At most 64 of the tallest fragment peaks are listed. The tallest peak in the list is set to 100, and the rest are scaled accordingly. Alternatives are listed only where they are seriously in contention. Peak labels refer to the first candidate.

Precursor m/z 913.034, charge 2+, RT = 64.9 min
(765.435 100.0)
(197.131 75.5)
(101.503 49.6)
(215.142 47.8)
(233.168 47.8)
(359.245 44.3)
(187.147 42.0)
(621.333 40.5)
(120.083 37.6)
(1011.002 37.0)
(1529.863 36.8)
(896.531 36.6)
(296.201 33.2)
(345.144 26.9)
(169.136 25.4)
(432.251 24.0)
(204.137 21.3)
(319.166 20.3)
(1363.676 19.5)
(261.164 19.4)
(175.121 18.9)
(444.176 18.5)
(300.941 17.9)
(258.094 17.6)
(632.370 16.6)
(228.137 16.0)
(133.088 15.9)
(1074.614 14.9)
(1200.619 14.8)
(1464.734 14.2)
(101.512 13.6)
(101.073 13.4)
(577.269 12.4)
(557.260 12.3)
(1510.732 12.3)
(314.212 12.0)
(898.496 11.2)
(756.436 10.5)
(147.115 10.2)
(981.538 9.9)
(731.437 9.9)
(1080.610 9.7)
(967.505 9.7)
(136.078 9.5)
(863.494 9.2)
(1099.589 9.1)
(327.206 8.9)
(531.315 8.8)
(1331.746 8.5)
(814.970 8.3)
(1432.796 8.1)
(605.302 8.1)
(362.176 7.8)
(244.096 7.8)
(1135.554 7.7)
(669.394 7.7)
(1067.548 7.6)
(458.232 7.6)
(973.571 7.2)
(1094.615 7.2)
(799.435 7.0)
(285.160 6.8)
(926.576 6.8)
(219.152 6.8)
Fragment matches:
- 169.136: a2
- 197.131: b2
- 204.137: y1
- 296.201: b3
- 314.212: int(LVT)
- 319.166: y2
- 432.251: y3
- 531.315: y4
- 632.370: y5
- 731.437: y6
- 756.436: y14-H2O++
- 765.435: y14++
- 814.970: y15++
- 863.494: y16++
- 973.571: y8
- 981.538: b10
- 1074.614: y9
- 1094.615: b11
- 1432.796: y13
- 1529.863: y14
Best candidate: VPVPTGSLTELVTVLDK[Carbamidomethyl]
Est. probability: 40%
Close rivals: VPVPTGSLTELVTVLD[Carbamidomethyl]K, probability 35%
Neutral mass: 1824.053 Da

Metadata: The sample: material: bacterial cells; medium: meat simulation medium; time: exponential growth phase. Peptides were produced with trypsin as the protease. Peptides were fragmented with HCD and the spectra were recorded on Q Exactive HF-X.